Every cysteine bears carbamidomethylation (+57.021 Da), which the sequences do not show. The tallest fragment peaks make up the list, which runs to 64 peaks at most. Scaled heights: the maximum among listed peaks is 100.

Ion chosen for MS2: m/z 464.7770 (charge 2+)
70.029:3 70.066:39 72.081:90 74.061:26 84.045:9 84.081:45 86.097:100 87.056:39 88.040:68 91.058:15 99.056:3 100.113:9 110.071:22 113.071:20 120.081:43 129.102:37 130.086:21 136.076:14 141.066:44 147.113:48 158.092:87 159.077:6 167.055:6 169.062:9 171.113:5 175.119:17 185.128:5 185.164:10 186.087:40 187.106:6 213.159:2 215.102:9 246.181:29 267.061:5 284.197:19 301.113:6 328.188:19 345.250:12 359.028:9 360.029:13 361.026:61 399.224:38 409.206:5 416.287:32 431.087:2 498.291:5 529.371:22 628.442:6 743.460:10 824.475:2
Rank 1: NADVIAVVK
Conf.: very high, 99%
Alternative assignments: -
Share of listed intensity explained: 68%; Observed mass: 927.539 Da
What each peak is: 86.097 immonium L/I, 72.081 immonium V, 158.092 a(2), 88.040 immonium D, 147.113 y(1), 84.081 immonium K-NH3, 186.087 b(2), 87.056 a(1), 399.224 internal ADVI, 129.102 y(1)-H2O, 416.287 y(4), 246.181 y(2), 529.371 y(5), 130.086 y(1)-NH3, 284.197 internal VIA, 328.188 internal DVI, 345.250 y(3), 185.164 internal VI-CO, 743.460 y(7), 215.102 internal DV, 169.062 b(2)-NH3, 301.113 b(3), 187.106 internal DV-CO, 628.442 y(6), 185.128 internal IA, 171.113 internal AV, 213.159 internal VI

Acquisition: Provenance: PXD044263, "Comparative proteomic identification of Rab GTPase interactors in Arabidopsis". The sample analysed here came from Arabidopsis thaliana. Sample conditions: strain: Col-0; material: roots; treatment: naphthyl acetic acid; dose: 5 µM; time: 3 days after treatment (17 days growth); medium: 0.3x Murashige and Skoog, 1% sucrose, liquid; extract: anti-GFP co-immunoprecipitation of crosslinked microsomes. Protein cleavage by trypsin. Source instrument: Q Exactive.